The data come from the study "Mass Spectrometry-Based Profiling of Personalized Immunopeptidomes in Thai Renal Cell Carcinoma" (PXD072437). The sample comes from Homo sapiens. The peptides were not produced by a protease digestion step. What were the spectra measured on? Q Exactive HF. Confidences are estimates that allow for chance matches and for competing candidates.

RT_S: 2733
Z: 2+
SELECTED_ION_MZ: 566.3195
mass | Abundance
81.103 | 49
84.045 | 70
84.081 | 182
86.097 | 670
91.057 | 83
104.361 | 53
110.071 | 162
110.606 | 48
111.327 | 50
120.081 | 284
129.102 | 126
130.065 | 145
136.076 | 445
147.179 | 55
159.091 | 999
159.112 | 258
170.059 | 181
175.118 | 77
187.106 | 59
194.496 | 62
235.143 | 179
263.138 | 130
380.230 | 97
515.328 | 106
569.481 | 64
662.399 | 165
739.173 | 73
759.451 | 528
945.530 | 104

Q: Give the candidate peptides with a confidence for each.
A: SVWPFLVQR (99%)

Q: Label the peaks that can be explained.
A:
159.091: Imm-W
86.097: Imm-L/I
759.451: y6
120.081: Imm-F
159.112: a2
662.399: y5
515.328: y4
945.530: y7
380.230: y6(2+)
175.118: y1
84.045: Imm-Q-17
187.106: b2

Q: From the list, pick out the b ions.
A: b2.

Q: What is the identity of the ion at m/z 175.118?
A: The peak at m/z 175.118 comes from y1, that is, the last residue (R), charge 1+.

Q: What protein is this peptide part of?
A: Phosphatidylinositol-3,5-bisphosphate 3-phosphatase MTMR8 (MTMR8, Q96EF0), residues 458 to 466.